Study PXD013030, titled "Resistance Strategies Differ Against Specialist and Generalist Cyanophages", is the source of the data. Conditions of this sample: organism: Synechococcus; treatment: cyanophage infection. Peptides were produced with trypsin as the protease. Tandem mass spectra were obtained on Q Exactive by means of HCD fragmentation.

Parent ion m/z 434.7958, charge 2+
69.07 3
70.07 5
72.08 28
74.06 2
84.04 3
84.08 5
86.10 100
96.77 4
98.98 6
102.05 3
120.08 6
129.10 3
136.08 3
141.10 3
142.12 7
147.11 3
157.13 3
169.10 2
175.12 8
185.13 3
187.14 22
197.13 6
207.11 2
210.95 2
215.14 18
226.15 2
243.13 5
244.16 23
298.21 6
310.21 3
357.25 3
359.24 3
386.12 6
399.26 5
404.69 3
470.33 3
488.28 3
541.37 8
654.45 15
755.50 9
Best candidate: ITLALLPK
Match probability: 0.70
Close rivals: LTLALLPK 0.25
Measured neutral mass: 867.577 Da
Fragment assignments for the leading candidate: 147.11: y1, 244.16: y2, 357.25: y3, 470.33: y4, 541.37: y5, 654.45: y6, 755.50: y7, 215.14: b2, 399.26: b4, 129.10: y1-H2O, 226.15: y2-H2O, 197.13: b2-H2O, 310.21: b3-H2O, 187.14: a2, 157.13: int LA-CO, 185.13: int LA, 298.21: int LAL, 70.07: immonium P, 74.06: immonium T, 84.08: immonium K-NH3, 86.10: immonium L/I